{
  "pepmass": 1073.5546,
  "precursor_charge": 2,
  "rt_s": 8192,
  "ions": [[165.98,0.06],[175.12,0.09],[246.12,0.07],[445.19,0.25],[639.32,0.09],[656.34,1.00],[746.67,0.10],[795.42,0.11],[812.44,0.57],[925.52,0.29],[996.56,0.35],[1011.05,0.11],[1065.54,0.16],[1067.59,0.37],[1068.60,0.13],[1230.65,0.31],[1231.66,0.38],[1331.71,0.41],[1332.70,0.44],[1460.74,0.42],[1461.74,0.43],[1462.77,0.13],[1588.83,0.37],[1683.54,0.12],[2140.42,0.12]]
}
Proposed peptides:
#1 C[+57.0215]LNGLKETYAALGVPAGNAAR, probability 99%
Modified residues: carbamidomethylation on C1 | Molecular formula: C92H152N28O29S | Error: -2.5 ppm | Intensity explained: 80% | Observed mass: 2145.095 Da
Peak identities:
- 175.12: y_1
- 246.12: a_2
- 445.19: b_4
- 639.32: y_7-NH3
- 656.34: y_7
- 795.42: y_9-NH3
- 812.44: y_9
- 925.52: y_10
- 996.56: y_11
- 1067.59: y_12
- 1230.65: y_13
- 1231.66: y_13 13C
- 1331.71: y_14
- 1460.74: y_15
- 1461.74: y_15 13C
- 1588.83: y_16

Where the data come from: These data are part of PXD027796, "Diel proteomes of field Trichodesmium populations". Field populations of the nitrogen-fixing cyanobacterium Trichodesmium were sampled over a diel cycle in the subtropical Atlantic to follow day-night oscillations of the proteome. Colonies were collected in biological triplicate at several time points, and the study asks how photosynthesis and nitrogen fixation can occur together during the day. Conditions of this sample: organism: Trichodesmium; material: colonies of mixed morphology; setting: open ocean surface, subtropical Atlantic; extract: SDS protein extract, tryptic digest. The protease used was trypsin. What were the spectra measured on? Q Exactive HF.